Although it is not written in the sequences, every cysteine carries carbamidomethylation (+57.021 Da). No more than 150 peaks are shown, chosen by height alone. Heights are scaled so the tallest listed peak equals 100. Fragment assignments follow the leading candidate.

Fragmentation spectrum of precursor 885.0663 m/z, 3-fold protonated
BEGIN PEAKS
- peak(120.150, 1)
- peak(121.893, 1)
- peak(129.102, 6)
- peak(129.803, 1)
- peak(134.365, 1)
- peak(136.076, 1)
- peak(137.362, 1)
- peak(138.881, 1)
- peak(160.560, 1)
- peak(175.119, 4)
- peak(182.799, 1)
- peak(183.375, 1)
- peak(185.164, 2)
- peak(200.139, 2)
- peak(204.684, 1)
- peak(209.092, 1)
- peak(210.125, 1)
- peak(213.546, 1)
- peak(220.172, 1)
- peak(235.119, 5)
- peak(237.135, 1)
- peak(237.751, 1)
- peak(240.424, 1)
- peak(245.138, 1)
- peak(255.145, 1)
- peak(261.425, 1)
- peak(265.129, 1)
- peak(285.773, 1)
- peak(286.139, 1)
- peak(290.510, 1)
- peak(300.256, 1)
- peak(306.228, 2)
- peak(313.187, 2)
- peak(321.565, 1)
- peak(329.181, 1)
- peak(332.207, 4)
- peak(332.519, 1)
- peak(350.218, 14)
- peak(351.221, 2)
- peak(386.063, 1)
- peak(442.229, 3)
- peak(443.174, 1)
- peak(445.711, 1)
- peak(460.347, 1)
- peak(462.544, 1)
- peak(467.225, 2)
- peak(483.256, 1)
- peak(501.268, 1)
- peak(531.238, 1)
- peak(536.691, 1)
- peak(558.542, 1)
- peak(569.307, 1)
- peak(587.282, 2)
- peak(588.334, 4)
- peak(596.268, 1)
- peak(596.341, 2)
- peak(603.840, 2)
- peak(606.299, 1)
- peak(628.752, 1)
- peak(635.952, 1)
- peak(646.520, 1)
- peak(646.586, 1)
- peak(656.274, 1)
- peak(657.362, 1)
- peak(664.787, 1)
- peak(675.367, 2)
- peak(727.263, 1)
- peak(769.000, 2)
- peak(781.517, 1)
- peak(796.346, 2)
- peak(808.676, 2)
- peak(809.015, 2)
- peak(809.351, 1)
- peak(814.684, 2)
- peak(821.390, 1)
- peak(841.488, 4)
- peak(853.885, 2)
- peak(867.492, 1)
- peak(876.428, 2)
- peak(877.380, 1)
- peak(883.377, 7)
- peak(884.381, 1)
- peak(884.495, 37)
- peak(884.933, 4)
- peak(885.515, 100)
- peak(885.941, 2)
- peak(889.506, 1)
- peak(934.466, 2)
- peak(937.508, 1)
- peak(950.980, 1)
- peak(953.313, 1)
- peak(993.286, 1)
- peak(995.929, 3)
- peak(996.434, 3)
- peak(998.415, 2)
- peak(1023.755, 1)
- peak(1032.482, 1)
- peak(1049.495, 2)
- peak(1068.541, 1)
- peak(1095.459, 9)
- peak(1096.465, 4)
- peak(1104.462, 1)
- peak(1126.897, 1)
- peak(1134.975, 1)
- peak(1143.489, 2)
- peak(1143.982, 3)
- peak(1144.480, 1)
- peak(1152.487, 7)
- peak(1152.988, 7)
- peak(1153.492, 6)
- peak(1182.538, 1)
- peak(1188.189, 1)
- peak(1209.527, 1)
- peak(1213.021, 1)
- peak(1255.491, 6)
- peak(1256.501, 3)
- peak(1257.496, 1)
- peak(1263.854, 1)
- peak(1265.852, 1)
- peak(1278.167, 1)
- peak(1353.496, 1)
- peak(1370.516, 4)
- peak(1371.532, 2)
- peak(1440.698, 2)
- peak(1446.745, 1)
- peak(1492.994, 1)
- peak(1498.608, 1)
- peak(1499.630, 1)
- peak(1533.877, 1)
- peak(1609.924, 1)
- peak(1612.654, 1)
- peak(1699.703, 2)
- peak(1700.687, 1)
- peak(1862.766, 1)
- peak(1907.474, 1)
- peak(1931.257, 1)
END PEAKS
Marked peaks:
mz,ion
350.22,b3
1095.46,y9
1152.99,y19++ isotope
883.38,y7
1152.49,y19++
1255.49,y10
1153.49,y19++ 2nd isotope
235.12,HP internal
175.12,y1
1096.47,y9 isotope
1370.52,y11
332.21,b3-H2O
1143.98,y19-H2O++ isotope
995.93,y16++
442.23,PTDK internal
996.43,y16++ isotope
1256.50,y10 isotope
1143.49,y19-H2O++
351.22,b3 isotope
185.16,a2
796.35,y6
998.42,y8
467.23,y3
1699.70,y14
1612.65,y13
884.38,y7 isotope
1144.48,y19-H2O++ 2nd isotope
237.14,VH internal
136.08,Imm-Y
1862.77,y15
1498.61,y12
596.27,y4
1353.50,y11-NH3
1257.50,y10 2nd isotope
Candidate sequences:
1. LVHPTDKYSNKDCPDSAEEYER 99%
Mods: only the fixed ones | Chemical formula: C112H169N31O42S | Error: +0.3 ppm | Bond coverage: 15 of 21 | From protein: Cytoplasmic FMR1-interacting protein 1 (CYFIP1, Q7L576) | Species: Homo sapiens | Observed mass: 2652.177 Da | Stretches of unproven order: L1-H3, P4-D6, A17-E18, Y20-E21

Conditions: Species of origin: Homo sapiens. Experimental condition: clinical group: histologically normal; time: fetal; material: ovary; extract: basic reversed-phase peptide fractionation; method: basic reversed-phase fractionation, LTQ Orbitrap Elite; fraction: 18. Proteolysis: trypsin. The fragments were produced by HCD.